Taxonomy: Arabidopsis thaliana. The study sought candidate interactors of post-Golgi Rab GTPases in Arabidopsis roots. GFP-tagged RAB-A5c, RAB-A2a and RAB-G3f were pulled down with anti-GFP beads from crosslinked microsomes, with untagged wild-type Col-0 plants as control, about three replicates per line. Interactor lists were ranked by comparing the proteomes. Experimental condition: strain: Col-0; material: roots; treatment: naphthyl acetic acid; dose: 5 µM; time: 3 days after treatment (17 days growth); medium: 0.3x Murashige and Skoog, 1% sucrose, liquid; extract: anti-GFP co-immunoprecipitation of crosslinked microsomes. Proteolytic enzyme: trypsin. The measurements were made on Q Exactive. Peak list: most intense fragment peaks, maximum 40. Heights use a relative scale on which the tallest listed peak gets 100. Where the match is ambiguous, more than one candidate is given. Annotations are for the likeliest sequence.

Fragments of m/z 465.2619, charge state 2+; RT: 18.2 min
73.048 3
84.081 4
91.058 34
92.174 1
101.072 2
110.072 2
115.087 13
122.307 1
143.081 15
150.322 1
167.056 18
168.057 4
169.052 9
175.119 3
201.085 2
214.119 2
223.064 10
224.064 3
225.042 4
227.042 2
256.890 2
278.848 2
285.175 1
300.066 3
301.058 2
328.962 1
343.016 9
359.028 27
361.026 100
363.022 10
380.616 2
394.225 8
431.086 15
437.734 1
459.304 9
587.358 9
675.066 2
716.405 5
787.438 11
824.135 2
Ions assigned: 84.081 is imm. K-NH3, 101.072 is imm. Q, 115.087 is a2, 143.081 is b2, 175.119 is y1, 214.119 is b3, 394.225 is y7++, 459.304 is y4, 587.358 is y5, 716.405 is y6, 787.438 is y7
Potential peptides:
#1 AAAEQGVKR, 99%
Modified residues: none
Elemental formula: C38H68N14O13
Intensity explained: 23%
Bonds covered: 5 of 8
Order not shown by the fragments: G6-K8